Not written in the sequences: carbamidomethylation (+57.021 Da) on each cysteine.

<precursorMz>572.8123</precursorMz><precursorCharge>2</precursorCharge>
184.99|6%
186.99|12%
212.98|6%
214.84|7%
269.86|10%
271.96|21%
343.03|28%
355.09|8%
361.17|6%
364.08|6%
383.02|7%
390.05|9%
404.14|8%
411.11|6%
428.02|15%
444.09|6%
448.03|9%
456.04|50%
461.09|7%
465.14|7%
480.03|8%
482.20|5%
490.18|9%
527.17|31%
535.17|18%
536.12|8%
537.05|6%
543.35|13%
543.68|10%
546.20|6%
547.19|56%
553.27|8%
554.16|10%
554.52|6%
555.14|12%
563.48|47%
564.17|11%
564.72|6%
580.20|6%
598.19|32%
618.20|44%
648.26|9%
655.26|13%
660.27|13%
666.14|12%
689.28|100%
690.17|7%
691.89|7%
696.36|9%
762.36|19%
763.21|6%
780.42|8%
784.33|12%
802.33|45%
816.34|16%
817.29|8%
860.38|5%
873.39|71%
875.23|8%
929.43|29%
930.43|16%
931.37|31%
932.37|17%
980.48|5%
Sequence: DGVAIAAGETIK (prob. 99%)
Theoretical neutral mass: 1143.6136 Da; Intensity explained: 56%; Bond coverage: 7 of 11; Protein match: DUF1775 domain-containing protein (HLI17_17700, A0A7Y2R664); Residues the ladder does not order: D1-V3, T10-K12
What each peak is: 271.96: b3; 343.03: b4; 361.17: y3; 456.04: b5; 490.18: y4; 527.17: b6; 547.19: y5; 563.48: precursor-H2O^2; 580.20: b7-H2O; 598.19: b7; 618.20: y6; 655.26: b8; 689.28: y7; 690.17: y7 13C; 784.33: b9 or y8-H2O; 802.33: y8; 873.39: y9; 980.48: b11-H2O

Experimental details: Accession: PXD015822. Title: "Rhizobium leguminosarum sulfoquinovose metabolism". The sample comes from Rhizobium cf. leguminosarum. Sample details: material: whole cell lysate; treatment: sulfoquinovose. Proteolysis: trypsin. Instrument: LTQ Orbitrap Elite, CID. MS2 resolution: low (0.5 m/z tolerance).